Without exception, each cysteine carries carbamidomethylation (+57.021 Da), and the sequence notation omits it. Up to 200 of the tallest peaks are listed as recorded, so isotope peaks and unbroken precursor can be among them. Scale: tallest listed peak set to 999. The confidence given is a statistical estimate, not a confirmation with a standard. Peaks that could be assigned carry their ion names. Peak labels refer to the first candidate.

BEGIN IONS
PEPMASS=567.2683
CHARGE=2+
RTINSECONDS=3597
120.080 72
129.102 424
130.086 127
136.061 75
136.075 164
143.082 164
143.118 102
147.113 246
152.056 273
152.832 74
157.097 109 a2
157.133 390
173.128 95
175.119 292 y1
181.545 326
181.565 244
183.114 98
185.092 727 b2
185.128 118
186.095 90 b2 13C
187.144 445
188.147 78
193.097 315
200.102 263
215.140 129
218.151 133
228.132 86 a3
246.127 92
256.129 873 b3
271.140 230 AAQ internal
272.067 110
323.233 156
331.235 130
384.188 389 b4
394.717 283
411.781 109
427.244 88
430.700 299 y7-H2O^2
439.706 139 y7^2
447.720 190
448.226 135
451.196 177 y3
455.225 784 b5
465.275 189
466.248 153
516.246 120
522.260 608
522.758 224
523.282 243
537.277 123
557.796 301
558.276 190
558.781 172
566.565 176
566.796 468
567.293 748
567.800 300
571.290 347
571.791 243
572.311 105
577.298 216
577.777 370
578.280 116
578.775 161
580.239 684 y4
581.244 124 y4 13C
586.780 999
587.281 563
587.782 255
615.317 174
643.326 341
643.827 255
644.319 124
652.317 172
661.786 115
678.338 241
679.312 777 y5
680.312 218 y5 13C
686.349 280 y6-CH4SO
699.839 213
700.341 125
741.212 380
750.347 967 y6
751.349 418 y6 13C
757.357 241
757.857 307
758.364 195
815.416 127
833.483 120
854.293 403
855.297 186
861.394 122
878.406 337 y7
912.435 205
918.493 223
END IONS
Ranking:
1. [+42.0106]-AAAQAVEEM[+15.9949]R: 0.99
Modified residues: acetylation on the N-terminus and oxidation on M9
Precursor error: +3.3 ppm
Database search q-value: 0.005
Species: Mus musculus

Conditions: Origin (species): Mus musculus. Cleavage enzyme: trypsin. Setup: LTQ Orbitrap Elite, HCD.